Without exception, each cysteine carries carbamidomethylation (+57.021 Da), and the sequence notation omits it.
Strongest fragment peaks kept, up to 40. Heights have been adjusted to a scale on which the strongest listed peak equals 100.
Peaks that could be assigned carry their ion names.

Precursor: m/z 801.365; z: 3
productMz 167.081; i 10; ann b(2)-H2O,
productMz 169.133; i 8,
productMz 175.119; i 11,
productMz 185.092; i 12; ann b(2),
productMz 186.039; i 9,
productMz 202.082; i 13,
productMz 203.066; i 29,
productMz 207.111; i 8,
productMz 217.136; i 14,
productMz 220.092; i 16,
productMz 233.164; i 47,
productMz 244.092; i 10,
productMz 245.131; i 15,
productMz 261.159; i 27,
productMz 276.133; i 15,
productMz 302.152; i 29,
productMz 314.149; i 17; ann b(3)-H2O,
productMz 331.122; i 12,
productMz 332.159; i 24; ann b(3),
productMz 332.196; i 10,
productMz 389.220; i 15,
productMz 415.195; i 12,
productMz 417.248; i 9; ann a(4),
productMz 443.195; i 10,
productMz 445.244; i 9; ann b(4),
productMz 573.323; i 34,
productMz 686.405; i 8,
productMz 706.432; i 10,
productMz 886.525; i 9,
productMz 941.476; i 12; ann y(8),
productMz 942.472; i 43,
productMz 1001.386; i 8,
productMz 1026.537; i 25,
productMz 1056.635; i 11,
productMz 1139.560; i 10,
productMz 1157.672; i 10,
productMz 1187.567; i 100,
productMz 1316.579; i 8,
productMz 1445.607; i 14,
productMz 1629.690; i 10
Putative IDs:
#1 PSFLGM[Oxidation]ESCGIHETTFNSIMK, 40%
#2 PSFLGMESCGIHETTFNSIM[Oxidation]K, 15%

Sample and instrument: The sample was taken from Rattus norvegicus. Sample details: material: bone marrow mesenchymal stem cells (lysate); pull-down: IgG control; extract: immunoprecipitate. The proteins were cleaved with trypsin. Spectrometer: Q Exactive. The peak lists were processed by MaxQuant, which moves fragments of known charge to their 1+ m/z.